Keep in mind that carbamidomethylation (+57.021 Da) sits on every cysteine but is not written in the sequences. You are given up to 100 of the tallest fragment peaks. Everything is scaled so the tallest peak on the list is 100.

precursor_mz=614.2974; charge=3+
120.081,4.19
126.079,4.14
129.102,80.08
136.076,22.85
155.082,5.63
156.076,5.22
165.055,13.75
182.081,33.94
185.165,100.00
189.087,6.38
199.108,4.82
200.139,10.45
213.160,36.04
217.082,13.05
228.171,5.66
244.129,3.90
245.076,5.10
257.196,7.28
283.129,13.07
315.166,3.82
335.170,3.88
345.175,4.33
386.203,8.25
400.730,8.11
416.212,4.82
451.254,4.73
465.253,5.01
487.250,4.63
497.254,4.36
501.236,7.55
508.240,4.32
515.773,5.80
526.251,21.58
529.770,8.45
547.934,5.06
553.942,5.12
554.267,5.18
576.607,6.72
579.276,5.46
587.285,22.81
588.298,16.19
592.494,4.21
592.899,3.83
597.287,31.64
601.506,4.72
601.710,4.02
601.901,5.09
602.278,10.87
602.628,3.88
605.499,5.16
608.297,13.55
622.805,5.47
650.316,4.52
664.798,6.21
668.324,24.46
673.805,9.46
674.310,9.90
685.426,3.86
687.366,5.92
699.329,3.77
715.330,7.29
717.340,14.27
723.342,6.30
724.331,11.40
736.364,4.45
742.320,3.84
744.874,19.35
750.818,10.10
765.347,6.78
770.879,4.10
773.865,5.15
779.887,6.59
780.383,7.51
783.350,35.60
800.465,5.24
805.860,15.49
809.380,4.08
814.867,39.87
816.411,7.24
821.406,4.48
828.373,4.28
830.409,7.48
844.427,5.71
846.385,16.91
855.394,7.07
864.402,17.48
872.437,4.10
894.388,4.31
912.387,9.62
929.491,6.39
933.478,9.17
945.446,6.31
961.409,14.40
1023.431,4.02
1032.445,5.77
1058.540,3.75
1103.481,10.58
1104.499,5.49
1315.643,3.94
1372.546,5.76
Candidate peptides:
1. IVKKSEDEEDAAKDTY	firm, 99%
Mods: none | Monoisotopic mass: 1839.8738 Da | Cleavages seen: 13 of 15 | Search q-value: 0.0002 | Precursor neutral mass: 1839.870 Da
Peak labels: [(136.076, "immonium Y"), (182.081, "y1"), (185.165, "a2"), (189.087, "SE-CO internal"), (200.139, "AK internal"), (213.160, "b2"), (217.082, "SE internal"), (228.171, "VK internal"), (244.129, "KD internal"), (245.076, "ED internal"), (257.196, "KK internal"), (283.129, "y2"), (315.166, "AKD internal"), (345.175, "KSE internal"), (386.203, "DAAK internal"), (400.730, "b7++"), (416.212, "AKDT internal"), (465.253, "b8++"), (508.240, "y4-H2O"), (526.251, "y4"), (529.770, "b9++"), (576.607, "y15+++"), (579.276, "y5-H2O"), (587.285, "b10++"), (597.287, "y5"), (608.297, "p-H2O+++"), (622.805, "b11++"), (650.316, "y6-H2O"), (668.324, "y6"), (685.426, "b6"), (750.818, "y13++"), (765.347, "y7-H2O"), (770.879, "b14-H2O++"), (779.887, "b14++"), (780.383, "b14++ iso1"), (783.350, "y7"), (805.860, "y14-H2O++"), (814.867, "y14++"), (821.406, "b15-H2O++"), (830.409, "b15++"), (855.394, "y15-H2O++"), (864.402, "y15++"), (894.388, "y8-H2O"), (912.387, "y8"), (929.491, "b8"), (1023.431, "y9-H2O"), (1058.540, "b9"), (1315.643, "b12"), (1372.546, "y12")]

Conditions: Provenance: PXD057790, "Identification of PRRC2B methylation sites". Origin (species): Homo sapiens. Anti-HA immunoprecipitation from HEK 293T cells; S-trap digestion with chymotrypsin, reduction and alkylation, Oasis HLB cleanup; nanoAcquity nanoLC on Q Exactive Plus, DDA Top10; Proteome Discoverer search for arginine methylation. Conditions of this sample: strain: HEK 293T; extract: chymotrypsin digest. Digestion of the proteins employed chymotrypsin. Fragmented using HCD.